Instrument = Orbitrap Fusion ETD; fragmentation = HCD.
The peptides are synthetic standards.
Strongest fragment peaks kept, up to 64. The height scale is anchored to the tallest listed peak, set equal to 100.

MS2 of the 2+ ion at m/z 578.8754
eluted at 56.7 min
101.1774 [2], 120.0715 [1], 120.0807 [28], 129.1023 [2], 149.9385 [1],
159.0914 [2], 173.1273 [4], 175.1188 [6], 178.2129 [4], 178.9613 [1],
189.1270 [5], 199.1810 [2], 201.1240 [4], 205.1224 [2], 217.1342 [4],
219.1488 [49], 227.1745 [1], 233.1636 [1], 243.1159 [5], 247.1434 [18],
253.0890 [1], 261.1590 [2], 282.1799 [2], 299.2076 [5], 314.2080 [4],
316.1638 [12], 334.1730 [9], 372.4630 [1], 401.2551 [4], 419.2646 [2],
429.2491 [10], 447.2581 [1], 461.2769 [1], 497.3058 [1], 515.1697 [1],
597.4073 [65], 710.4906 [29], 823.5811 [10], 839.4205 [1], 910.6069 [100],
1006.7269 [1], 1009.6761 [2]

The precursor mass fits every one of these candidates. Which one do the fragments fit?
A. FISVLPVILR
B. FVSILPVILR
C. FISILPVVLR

Answer B: FVSILPVILR. Match counts for b and y ions: 7 for A, 10 for B and 4 for C.

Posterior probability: 0.99
Fragment ions: 120.0807 imm. F; 173.1273 int(SI-CO); 175.1188 y(1); 199.1810 int(IL-CO); 201.1240 int(SI); 219.1488 a(2); 227.1745 int(IL); 247.1434 b(2); 299.2076 y(5)^2; 314.2080 int(SIL); 316.1638 b(3)-H2O; 334.1730 b(3); 419.2646 a(4); 429.2491 b(4)-H2O; 447.2581 b(4); 597.4073 y(5); 710.4906 y(6); 823.5811 y(7); 910.6069 y(8); 1009.6761 y(9)